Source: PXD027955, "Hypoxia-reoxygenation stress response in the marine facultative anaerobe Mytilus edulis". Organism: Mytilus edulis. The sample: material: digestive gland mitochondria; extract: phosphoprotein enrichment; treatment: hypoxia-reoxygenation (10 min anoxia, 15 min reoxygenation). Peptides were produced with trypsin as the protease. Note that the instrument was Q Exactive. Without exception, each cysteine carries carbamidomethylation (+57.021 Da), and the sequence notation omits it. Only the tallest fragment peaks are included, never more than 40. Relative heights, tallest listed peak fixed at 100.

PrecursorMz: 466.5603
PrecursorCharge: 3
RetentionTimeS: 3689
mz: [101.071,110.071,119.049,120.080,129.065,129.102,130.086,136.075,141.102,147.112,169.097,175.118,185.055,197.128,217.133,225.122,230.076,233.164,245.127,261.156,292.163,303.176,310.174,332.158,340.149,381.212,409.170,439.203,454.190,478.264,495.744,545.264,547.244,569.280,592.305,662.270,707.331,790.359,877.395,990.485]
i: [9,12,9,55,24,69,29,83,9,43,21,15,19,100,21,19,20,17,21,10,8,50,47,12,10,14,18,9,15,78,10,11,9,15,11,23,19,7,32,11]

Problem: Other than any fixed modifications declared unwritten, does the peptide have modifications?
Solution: Modifications to report: none.

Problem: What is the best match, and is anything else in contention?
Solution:
1. YPFLSKDEDQR (99%)

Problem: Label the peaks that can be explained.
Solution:
- Q immonium, 101.071
- F immonium, 120.080
- Y immonium, 136.075
- y1, 175.118
- y2, 303.176
- y7++, 439.203
- y8++, 495.744
- y4, 547.244
- y9++, 569.280
- y5, 662.270
- y6, 790.359
- y7, 877.395
- y8, 990.485

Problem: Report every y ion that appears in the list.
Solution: y1, y2, y4, y5, y6, y7, y8 and y9.

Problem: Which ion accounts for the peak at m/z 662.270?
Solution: The signal at m/z 662.270 is annotated y5: the last 5 residues (DEDQR), charge 1+.

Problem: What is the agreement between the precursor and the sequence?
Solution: Expected m/z 466.5614; deviation -2.3 ppm.